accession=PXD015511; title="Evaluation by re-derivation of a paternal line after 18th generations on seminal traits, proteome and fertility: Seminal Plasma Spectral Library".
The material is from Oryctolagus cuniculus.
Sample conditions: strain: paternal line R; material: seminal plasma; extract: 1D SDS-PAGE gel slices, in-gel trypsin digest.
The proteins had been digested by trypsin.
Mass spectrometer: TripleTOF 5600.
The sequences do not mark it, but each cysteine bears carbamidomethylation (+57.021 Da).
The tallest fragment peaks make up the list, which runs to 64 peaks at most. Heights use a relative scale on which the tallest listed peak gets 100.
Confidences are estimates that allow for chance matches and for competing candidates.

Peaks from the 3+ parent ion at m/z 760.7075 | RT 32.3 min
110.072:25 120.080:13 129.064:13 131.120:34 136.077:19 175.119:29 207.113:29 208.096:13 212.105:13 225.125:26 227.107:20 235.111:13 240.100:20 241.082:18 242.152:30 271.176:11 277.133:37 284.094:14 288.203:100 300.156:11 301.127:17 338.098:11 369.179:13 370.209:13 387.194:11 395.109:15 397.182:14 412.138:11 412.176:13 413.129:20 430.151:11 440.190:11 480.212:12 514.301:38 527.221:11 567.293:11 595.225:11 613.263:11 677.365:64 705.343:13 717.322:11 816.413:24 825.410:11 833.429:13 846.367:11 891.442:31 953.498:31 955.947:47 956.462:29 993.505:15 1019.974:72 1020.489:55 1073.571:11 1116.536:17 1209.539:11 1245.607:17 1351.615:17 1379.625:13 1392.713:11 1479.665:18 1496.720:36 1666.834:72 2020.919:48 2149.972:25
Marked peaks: 288.203 y2 | 1019.974 y16++ | 1666.834 y13 | 677.365 y5 | 2020.919 y16-H2O | 955.947 y15++ | 514.301 y4 | 1496.720 y11 | 953.498 y7-NH3 | 891.442 y14++ | 242.152 b2 | 175.119 y1 | 225.125 b2-NH3 | 2149.972 y17-NH3 | 110.072 Imm-H | 136.077 Imm-Y | 1245.607 y9-NH3 | 301.127 internal-YH | 370.209 b3 | 705.343 y10++ | 120.080 Imm-F | 567.293 y8++ | 271.176 y2-NH3 | 825.410 y13-NH3++
Peptide: LQQEDGISFEYHRYPELR
Certainty: 99%
Competing matches: none
PTMs: none
Molecular formula: C102H150N28O32
Matched intensity: 55%
Protein's organism: Oryctolagus cuniculus